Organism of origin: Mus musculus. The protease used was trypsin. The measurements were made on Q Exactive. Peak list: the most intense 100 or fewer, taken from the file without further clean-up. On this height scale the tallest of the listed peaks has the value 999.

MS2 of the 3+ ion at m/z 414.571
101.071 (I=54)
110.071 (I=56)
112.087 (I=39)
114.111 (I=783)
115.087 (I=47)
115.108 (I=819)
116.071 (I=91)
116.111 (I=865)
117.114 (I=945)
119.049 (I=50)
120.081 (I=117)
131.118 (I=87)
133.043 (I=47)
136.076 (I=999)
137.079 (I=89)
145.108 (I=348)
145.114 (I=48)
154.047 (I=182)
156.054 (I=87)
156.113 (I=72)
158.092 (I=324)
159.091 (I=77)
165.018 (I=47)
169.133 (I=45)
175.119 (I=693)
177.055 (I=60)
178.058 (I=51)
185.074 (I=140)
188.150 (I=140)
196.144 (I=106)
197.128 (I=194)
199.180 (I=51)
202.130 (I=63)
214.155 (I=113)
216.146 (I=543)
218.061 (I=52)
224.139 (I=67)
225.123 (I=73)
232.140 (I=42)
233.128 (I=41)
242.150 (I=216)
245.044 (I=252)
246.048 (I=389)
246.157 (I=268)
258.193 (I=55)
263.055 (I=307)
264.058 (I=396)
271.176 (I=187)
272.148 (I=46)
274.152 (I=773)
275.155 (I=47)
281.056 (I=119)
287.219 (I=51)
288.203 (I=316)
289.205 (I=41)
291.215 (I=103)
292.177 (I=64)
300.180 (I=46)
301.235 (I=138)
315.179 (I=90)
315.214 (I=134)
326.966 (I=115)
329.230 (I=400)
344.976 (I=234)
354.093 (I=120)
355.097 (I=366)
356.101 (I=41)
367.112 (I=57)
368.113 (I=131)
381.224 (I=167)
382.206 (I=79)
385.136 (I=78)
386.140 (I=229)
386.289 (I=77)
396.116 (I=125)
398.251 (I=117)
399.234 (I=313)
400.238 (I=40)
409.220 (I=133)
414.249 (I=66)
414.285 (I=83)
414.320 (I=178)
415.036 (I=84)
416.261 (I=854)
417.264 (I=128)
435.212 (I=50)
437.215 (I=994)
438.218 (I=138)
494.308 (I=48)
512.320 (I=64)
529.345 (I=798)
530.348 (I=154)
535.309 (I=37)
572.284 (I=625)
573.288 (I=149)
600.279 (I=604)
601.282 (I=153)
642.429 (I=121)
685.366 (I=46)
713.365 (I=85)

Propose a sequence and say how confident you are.
(+144.10)-EYYLLQLR - 99%

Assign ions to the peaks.
101.071 immonium Q | 112.087 immonium R-NH3 | 114.111 reporter | 115.108 reporter | 116.111 reporter | 117.114 reporter | 136.076 immonium Y | 137.079 immonium Y M+1 | 145.108 intact tag | 158.092 y1-NH3 | 175.119 y1 | 214.155 int(LQ-CO) | 242.150 int(LQ) | 246.157 a1 | 271.176 y2-NH3 | 274.152 b1 | 275.155 b1 M+1 | 288.203 y2 | 289.205 y2 M+1 | 398.251 y3-H2O | 399.234 y3-NH3 | 400.238 y3-NH3 M+1 | 409.220 a2 | 416.261 y3 | 417.264 y3 M+1 | 437.215 b2 | 438.218 b2 M+1 | 512.320 y4-NH3 | 529.345 y4 | 530.348 y4 M+1 | 572.284 a3 | 573.288 a3 M+1 | 600.279 b3 | 601.282 b3 M+1 | 642.429 y5 | 685.366 a4 | 713.365 b4

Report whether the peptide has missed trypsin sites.
None.

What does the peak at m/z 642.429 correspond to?
The ion y5 gives the peak at m/z 642.429; it corresponds to the last 5 residues (LLQLR), charge 1+.

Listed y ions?
y1, y2, y3, y4 and y5.

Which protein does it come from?
Immunoglobulin-binding protein 1b (Igbp1b, Q9QZ29), residues 193 to 200.